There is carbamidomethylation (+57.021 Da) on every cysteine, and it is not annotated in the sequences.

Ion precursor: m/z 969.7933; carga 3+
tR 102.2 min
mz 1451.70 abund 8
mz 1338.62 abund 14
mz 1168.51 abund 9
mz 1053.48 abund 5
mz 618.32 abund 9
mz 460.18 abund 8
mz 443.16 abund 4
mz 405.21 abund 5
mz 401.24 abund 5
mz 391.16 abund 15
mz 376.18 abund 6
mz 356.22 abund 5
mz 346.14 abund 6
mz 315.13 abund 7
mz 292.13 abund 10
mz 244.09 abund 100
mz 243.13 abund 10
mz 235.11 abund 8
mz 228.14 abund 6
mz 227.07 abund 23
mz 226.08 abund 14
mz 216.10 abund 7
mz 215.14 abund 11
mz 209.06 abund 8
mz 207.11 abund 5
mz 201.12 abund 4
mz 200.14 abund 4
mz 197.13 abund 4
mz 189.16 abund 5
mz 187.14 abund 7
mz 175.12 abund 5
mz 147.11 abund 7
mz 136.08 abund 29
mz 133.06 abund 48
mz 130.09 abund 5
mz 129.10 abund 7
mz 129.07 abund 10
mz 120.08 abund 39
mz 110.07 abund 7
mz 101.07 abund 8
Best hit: DQFSFAENLYQIIGIDCFQK[GG]NDK (confidence 90%)
Formula: C129H191N33O42S
Calculated mass: 2906.3545 Da
Intensity explained: 72%
Source protein: Ribonuclease SLFN12 (SLFN12, Q8IYM2)
Residues: 546-568
Order not shown by the fragments: D1-Q2, S4-I12, G14-I15, C17-Q19, N21-D22
Annotated peaks:
imm. Q 101.07
imm. F 120.08
y1-H2O 129.10
y1-NH3 130.09
imm. Y 136.08
y1 147.11
internal-NL-CO 200.14
internal-FS-CO 207.11
a2 216.10
b2-H2O 226.08
b2-NH3 227.07
internal-NL 228.14
internal-FS 235.11
b2 244.09
internal-YQ 292.13
internal-AEN 315.13
y3 376.18
b3 391.16
internal-LYQ 405.21
b4-H2O 460.18
y4 618.32
y7 1053.48
y8 1168.51
y10 1338.62
y11 1451.70

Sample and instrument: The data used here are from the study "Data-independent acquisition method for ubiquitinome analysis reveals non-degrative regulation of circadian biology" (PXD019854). The material is from Homo sapiens. Sample conditions: strain: U2OS; material: cells; treatment: MG132 (proteasome inhibitor); dose: 10 µM; time: 4 h; medium: DMEM with 10% fetal bovine serum; extract: diGly (K-ε-GG) antibody enrichment; fraction: pool P2. Proteolytic enzyme: trypsin. Fragmentation by HCD; spectra measured on Q Exactive.